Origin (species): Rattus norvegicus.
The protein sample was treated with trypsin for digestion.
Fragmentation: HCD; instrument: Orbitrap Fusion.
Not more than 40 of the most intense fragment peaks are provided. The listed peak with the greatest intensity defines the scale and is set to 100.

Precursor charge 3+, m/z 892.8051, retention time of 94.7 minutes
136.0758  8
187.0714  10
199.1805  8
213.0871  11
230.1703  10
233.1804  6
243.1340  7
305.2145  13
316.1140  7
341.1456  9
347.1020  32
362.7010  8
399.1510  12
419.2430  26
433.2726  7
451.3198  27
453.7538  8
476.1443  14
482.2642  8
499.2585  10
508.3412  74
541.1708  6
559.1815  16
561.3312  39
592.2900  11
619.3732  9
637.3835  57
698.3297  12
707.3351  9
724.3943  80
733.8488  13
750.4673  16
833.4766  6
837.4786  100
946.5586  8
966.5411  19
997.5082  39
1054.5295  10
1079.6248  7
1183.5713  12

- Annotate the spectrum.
  m/z 451.3198: y1
m/z 508.3412: y2
m/z 637.3835: y3
m/z 750.4673: y4
m/z 966.5411: y6
m/z 1079.6248: y7
m/z 433.2726: b2
m/z 561.3312: b4
m/z 724.3943: b5
m/z 837.4786: b6
m/z 997.5082: b7
m/z 1054.5295: b8
m/z 1183.5713: b9
m/z 619.3732: y3-H2O
m/z 187.0714: int. GE
m/z 243.1340: int. IE
m/z 316.1140: int. GEE
m/z 347.1020: int. C(cam)GE
m/z 476.1443: int. C(cam)GEE
m/z 136.0758: imm. Y
m/z 305.2145: intact tag

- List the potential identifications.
  (tmtpro)-GAGAYIC(cam)GEETALIESIEGK(tmtpro)
Chance of being right: 0.99